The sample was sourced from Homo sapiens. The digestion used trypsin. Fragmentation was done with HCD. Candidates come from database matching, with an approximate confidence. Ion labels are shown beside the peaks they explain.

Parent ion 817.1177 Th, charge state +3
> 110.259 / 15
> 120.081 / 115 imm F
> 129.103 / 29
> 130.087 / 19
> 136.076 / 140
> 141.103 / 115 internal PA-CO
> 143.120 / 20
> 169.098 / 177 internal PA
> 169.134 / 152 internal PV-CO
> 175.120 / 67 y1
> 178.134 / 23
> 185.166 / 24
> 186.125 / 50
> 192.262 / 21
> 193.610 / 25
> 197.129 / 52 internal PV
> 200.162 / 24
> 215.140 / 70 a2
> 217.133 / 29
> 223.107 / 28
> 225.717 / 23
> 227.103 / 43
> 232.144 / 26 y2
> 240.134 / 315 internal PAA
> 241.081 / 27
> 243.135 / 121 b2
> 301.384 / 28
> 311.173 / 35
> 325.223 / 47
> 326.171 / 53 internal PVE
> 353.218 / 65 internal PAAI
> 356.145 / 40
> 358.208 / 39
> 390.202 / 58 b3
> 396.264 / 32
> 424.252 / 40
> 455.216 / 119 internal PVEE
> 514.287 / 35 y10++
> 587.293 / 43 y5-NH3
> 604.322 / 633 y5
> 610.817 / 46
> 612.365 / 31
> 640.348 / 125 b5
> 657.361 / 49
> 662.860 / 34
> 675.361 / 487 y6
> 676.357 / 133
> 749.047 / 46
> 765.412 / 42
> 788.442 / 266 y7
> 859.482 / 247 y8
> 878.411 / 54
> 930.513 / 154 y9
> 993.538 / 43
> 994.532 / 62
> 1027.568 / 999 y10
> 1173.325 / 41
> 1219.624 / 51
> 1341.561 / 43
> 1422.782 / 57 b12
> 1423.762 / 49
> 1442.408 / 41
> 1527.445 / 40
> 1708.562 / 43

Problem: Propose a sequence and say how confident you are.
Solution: LEFLHKTPVEEVPAAIAPFQGR (confident)